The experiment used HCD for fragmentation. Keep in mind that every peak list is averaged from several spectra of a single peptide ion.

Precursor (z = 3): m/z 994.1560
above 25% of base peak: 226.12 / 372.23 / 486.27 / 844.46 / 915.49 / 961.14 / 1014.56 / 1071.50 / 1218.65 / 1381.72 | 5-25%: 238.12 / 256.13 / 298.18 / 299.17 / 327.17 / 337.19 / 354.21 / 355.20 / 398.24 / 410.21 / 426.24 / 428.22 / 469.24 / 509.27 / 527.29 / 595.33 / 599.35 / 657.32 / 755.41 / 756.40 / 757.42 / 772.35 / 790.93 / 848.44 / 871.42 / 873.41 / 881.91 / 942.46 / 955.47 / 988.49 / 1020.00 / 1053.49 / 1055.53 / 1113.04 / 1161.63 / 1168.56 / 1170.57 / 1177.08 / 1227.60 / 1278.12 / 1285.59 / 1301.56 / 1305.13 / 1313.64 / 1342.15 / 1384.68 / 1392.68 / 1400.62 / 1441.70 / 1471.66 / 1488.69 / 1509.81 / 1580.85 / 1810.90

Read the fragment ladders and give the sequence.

The precursor at m/z 994.1560, charge 3+, has a neutral mass of 2979.446 Da.

y ions: C-terminus first, starting mass water plus a proton (19.018):
y ion 372.23: +353.21 = a gap, left open
y ion 486.27: +114.04 = N
y ion 599.35: +113.08 = L/I
y ion 757.42: +158.07 = a gap that fits A + S, or G + T (order open)
y ion 844.46: +87.04 = S
y ion 915.49: +71.03 = A
y ion 1014.56: +99.07 = V
y ion 1161.63: +147.07 = F
y ion 1218.65: +57.02 = G
y ion 1381.72: +163.07 = Y
y ion 1509.81: +128.09 = K
y ion 1580.85: +71.04 = A
y ion 1810.90: +230.05 = a mass that would fit D + D
MH+ minus the last y ion: 1169.55 = a gap, left open

The b series is read from the N-terminus and starts from a proton (1.007):
b ion 298.18: +297.17 = a gap, left open
b ion 355.20: +57.02 = G
b ion 426.24: +71.04 = A
b ion 527.29: +101.05 = T
b ion 756.40: +229.11 = a gap that fits Q + T (order open)
b ion 871.42: +115.02 = D
b ion 942.46: +71.04 = A
b ion 1071.50: +129.04 = E
b ion 1170.57: +99.07 = V
b ion 1285.59: +115.02 = D
b ion 1400.62: +115.03 = D
b ion 1471.66: +71.04 = A

Putting the steps together: [297.17]GAT[229.11]DAEVDDAKYGFVAS[158.07]LN[353.21]. This is not a full sequence. I and L are not distinguished.

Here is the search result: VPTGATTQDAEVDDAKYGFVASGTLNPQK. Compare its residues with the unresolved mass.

297.17: VPT, 297.169 by calculation
229.11: TQ, 229.106 by calculation
158.07: GT, 158.069 by calculation
353.21: PQK, 353.206 by calculation
Calculated mass 2979.446 Da; observed 2979.446 Da.

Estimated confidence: 95%
Assigned peaks:
226.12 internal-PQ
238.12 internal-PTG-H2O
256.13 internal-PTG
298.18 b3
327.17 internal-PTGA
337.19 b4-H2O
354.21 y3-H2O
355.20 b4
372.23 y3
398.24 a5
426.24 b5
428.22 internal-PTGAT
469.24 y4-NH3
486.27 y4
509.27 b6-H2O
527.29 b6
599.35 y5
755.41 y14++
756.40 b8
757.42 y7
790.93 y15++
844.46 y8
848.44 y16++
871.42 b9
873.41 b17-NH3++
881.91 b17++
915.49 y9
942.46 b10
961.14 y28+++
988.49 precursor-NH3+++
1014.56 y10
1020.00 y19++
1053.49 b11-H2O
1055.53 y20++
1071.50 b11
1113.04 y21++
1161.63 y11
1168.56 y22-NH3++
1170.57 b12
1177.08 y22++
1218.65 y12
1227.60 y23++
1278.12 y24++
1285.59 b13
1305.13 b26++
1313.64 y25++
1342.15 y26++
1381.72 y13
1392.68 y27++
1400.62 b14
1471.66 b15
1509.81 y14
1580.85 y15
1810.90 y17